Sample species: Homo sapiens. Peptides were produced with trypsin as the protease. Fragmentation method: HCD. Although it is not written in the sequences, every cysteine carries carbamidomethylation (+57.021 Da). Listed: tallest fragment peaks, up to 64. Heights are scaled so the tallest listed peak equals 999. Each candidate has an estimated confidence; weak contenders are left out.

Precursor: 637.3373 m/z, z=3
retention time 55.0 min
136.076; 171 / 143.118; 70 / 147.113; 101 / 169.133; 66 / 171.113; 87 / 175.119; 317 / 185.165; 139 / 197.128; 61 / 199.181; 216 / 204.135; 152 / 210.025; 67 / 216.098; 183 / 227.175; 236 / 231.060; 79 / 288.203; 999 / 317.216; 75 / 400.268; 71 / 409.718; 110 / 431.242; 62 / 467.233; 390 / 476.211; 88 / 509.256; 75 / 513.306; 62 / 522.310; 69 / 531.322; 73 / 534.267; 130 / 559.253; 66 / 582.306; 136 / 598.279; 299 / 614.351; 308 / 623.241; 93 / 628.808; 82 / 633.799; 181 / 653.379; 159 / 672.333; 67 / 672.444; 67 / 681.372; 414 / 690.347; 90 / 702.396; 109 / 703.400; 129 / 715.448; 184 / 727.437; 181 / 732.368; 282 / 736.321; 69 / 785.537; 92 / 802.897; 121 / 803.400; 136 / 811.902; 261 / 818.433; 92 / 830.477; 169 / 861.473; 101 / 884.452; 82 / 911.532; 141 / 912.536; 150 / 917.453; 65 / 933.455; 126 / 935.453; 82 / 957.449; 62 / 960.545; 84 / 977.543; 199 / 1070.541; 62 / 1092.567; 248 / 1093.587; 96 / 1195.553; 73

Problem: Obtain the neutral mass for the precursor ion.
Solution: 1908.990 Da, i.e. (m/z − 1.00728) × 3.

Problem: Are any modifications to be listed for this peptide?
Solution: No, none.

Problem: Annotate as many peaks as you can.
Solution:
136.076,immonium Y
175.119,y1
288.203,y2
409.718,b6++
467.233,b7++
531.322,y4
582.306,b4
598.279,b9++
633.799,b10++
653.379,a5
681.372,b5
690.347,b11++
715.448,y6
802.897,b13-H2O++
803.400,b13-H2O++ isotope
811.902,b13++
818.433,b6
830.477,y7
933.455,b7
977.543,y8
1092.567,y9
1195.553,b9

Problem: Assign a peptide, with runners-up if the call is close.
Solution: RVYYVHDFDALKDIR
Confidence: 0.99

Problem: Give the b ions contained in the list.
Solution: b4, b5, b6, b7, b9, b10, b11 and b13.

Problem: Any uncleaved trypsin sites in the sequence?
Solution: Missed cleavages: 2; C-terminal to R1 and K12.

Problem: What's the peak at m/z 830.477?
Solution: The ion at m/z 830.477 is y7, corresponding to the last 7 residues (DALKDIR), charge 1+.

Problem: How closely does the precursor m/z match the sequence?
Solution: Theory gives m/z 637.3355; the error is then +2.8 ppm.